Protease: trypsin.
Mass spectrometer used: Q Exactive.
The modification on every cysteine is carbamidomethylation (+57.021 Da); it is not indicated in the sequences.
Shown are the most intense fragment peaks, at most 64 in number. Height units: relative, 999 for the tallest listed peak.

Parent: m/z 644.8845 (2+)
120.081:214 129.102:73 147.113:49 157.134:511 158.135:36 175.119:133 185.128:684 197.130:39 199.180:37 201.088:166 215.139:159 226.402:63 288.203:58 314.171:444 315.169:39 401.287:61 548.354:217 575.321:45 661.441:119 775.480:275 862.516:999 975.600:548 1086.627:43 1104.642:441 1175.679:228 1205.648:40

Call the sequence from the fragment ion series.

Charge 2+ and m/z 644.8845 put the neutral mass of the precursor at 1287.754 Da.

Reading the y ions from the C-terminus, with water plus a proton (19.018) as the start:
y1 175.119: +156.101 = R
y2 288.203: +113.084 = L/I
y3 401.287: +113.084 = L/I
y4 548.354: +147.067 = F
y5 661.441: +113.087 = L/I
y6 775.480: +114.039 = N
y7 862.516: +87.036 = S
y8 975.600: +113.084 = L/I
y9 1104.642: +129.042 = E
y10 1175.679: +71.037 = A
What is left from the last y ion to MH+: 113.08 = L/I

b-ion ladder, read starting at the N-terminus, from a single proton (1.007):
b2 185.128: +184.121 = a gap that fits A + L/I (order open)
b3 314.171: +129.043 = E

For the matched peptide, LAEISNLFILR, the calculated mass is 1287.755 Da. Telling L from I takes more than these masses.

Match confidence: firm, 99%
Labelled peaks: 120.081 imm F, 157.134 a2, 175.119 y1, 185.128 b2, 201.088 AE internal, 288.203 y2, 314.171 b3, 401.287 y3, 548.354 y4, 661.441 y5, 775.480 y6, 862.516 y7, 975.600 y8, 1086.627 y9-H2O, 1104.642 y9, 1175.679 y10